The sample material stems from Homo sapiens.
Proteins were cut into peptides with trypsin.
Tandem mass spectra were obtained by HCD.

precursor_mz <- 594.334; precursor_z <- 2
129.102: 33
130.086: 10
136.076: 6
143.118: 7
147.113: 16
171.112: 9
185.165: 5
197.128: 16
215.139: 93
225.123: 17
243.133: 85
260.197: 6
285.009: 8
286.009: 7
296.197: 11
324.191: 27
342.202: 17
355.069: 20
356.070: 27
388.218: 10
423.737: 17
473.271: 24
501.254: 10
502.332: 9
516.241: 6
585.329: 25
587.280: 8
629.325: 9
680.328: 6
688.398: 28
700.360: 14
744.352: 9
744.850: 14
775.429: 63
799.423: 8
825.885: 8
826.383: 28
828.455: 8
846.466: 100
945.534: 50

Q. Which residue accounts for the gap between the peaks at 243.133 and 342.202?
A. The interval measures 99.069 and matches valine (V), residue mass 99.068.

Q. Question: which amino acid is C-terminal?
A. K (lysine).

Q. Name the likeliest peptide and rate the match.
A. ELVASGENKIK [very strong, 99%]

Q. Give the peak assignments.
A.
129.102  y1-H2O
130.086  y1-NH3
143.118  internal VA-CO
147.113  y1
171.112  internal VA
215.139  a2
225.123  b2-H2O
243.133  b2
260.197  y2
324.191  b3-H2O
342.202  b3
388.218  y7(2+)
423.737  y8(2+)
473.271  y9(2+)
502.332  y4
585.329  precursor-H2O(2+)
688.398  y6
775.429  y7
828.455  y8-H2O
846.466  y8
945.534  y9

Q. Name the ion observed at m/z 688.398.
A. The annotation at m/z 688.398 is y6, which stands for the last 6 residues (GENKIK), charge 1+.